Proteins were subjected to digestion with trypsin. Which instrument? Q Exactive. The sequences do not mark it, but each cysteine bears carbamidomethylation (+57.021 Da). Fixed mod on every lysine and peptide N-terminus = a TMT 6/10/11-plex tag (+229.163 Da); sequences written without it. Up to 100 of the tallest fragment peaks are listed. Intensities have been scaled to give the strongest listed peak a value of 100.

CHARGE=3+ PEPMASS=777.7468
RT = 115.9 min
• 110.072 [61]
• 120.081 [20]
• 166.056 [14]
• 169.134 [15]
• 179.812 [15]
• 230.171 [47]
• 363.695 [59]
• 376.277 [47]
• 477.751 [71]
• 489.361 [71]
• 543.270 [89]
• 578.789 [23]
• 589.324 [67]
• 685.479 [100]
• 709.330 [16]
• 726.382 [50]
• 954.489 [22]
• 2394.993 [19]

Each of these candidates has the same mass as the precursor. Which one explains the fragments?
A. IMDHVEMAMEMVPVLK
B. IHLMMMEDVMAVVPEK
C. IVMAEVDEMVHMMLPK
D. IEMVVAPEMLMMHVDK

A
Matching b and y ions: 10 for A, 1 for B, 1 for C and 1 for D.

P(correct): 0.99
Peak labels: 685.48 (y4), 543.27 (b7(2+)), 489.36 (y2), 477.75 (b6(2+)), 589.32 (b3), 110.07 (imm(H)), 363.70 (b4(2+)), 726.38 (b4), 230.17 (tag ion), 376.28 (y1), 578.79 (b8(2+)), 954.49 (b6)